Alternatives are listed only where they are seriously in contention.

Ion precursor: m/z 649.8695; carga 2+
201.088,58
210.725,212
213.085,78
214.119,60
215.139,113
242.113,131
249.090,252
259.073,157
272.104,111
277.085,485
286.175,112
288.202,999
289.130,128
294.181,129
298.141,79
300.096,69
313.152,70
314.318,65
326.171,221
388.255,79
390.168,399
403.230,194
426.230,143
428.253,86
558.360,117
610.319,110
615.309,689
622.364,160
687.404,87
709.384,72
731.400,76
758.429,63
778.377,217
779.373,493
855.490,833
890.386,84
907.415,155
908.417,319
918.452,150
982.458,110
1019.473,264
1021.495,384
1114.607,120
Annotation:
mz,ion
855.490,y9
426.230,b5-18
1114.607,y12
558.360,y6
286.175,b3
687.404,y7
428.253,y9^2
388.255,y4
758.429,y8
Match: LATGTPAEGLAAVK - high, 99%
Modified residues: none
Elemental formula: C57H99N15O19
Matched intensity: 18%
Backbone bonds with an ion: 7 of 13
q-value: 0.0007
Source protein: Tryptophan synthase alpha chain (trpA, Q8KX32)
Observed mass: 1297.724 Da

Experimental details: The study's record names Synechococcus sp. and Picosynechococcus sp. PCC 7002. Experimental condition: strain: PCC 7002; material: cells; medium: A+ medium, 37 °C, continuous light; treatment: biotin-phenol 2.5 mM 30 min then H2O2 10 mM 1 min (APEX2 labelling); extract: streptavidin enrichment of biotinylated proteins, on-bead trypsin digest. Protease used: trypsin. These spectra were measured on Q Exactive HF-X. Fragments with a clear isotope pattern were recalculated as singly charged ions.